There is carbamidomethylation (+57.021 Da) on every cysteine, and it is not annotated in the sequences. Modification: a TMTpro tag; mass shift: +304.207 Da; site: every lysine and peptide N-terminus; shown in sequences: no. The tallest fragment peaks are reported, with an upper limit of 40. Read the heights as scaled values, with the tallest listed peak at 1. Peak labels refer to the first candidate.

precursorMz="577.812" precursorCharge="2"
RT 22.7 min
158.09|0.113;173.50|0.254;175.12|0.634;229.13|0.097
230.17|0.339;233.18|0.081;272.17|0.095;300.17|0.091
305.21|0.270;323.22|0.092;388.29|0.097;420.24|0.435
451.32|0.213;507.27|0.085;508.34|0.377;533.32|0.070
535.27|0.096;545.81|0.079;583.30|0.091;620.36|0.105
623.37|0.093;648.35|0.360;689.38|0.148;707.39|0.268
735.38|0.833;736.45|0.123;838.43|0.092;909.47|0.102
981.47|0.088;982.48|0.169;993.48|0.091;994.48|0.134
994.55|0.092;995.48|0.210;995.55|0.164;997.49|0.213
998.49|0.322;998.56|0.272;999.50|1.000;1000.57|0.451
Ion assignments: y1 175.12 | y5 535.27 | y6 648.35 | y7 735.38 | b1 420.24 | b2 507.27 | b3 620.36 | b4 707.39 | b5 838.43 | b6 909.47 | y1-NH3 158.09 | y2-NH3 229.13 | y3-NH3 300.17 | b4-H2O 689.38 | intact tag 305.21
Interpretation: DSLSMAAR
Match confidence: almost certain
Mods: only the fixed ones; Elemental formula: C41[13C]7H84N12[15N]2O16S; Share of listed intensity explained: 42%; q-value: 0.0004; Source protein: Phosphoribosylformylglycinamidine synthase (Pfas, D4AB17); Order not fixed by the main ion series: none

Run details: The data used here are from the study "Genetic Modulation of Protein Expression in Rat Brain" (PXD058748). This one is from Rattus norvegicus. Sample details: material: whole brain. The digesting enzyme was trypsin. These are HCD spectra acquired on Orbitrap Fusion.